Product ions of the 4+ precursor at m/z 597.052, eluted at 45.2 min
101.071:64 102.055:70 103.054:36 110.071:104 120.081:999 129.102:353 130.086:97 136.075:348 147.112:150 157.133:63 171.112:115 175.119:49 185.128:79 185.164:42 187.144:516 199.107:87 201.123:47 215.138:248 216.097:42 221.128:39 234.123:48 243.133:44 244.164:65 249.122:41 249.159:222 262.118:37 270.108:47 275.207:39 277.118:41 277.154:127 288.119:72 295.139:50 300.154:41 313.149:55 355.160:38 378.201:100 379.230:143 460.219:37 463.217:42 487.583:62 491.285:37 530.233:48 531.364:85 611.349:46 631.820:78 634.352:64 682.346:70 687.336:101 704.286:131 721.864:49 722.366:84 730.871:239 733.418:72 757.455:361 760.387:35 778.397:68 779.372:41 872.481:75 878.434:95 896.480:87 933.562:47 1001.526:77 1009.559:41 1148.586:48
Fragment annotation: 102.06 is imm E, 120.08 is imm F, 129.10 is y1-18, 130.09 is y1-17, 136.08 is imm Y, 147.11 is y1, 157.13 is int. LA-28, 171.11 is int. PT-28, 185.13 is int. LA, 187.14 is a2, 199.11 is int. PT, 215.14 is b2, 216.10 is int. TN, 221.13 is int. TF-28, 234.12 is int. NF-28, 249.12 is int. TF, 249.16 is int. LY-28, 262.12 is int. NF, 270.11 is int. ADT-18, 275.21 is y2, 277.12 is int. FE, 277.15 is int. LY, 288.12 is int. ADT, 295.14 is int. PTN-18, 300.15 is int. LAD, 313.15 is int. PTN, 355.16 is int. PEGA, 378.20 is b3, 379.23 is y7^2, 460.22 is int. FPTN, 463.22 is int. YLAD, 487.58 is y13^3, 491.29 is b4, 531.36 is y5, 611.35 is int. PEGAKK, 631.82 is y11^2, 682.35 is y12^2, 704.29 is int. PTNFED, 721.86 is y13-18^2, 722.37 is y13-18^2 isotope, 730.87 is y13^2, 757.46 is y7, 760.39 is b7-18, 778.40 is b7, 872.48 is y8, 1001.53 is y9, 1148.59 is y10
Rank 1: TLYLADTFPTNFEDPEGAKKK 99%
Elemental formula: C109H165N25O35
Calculated mass: 2384.1900 Da
Matched intensity: 85%
Neutral mass: 2384.179 Da

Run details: Protease used: trypsin. Spectra were acquired on Q Exactive HF-X.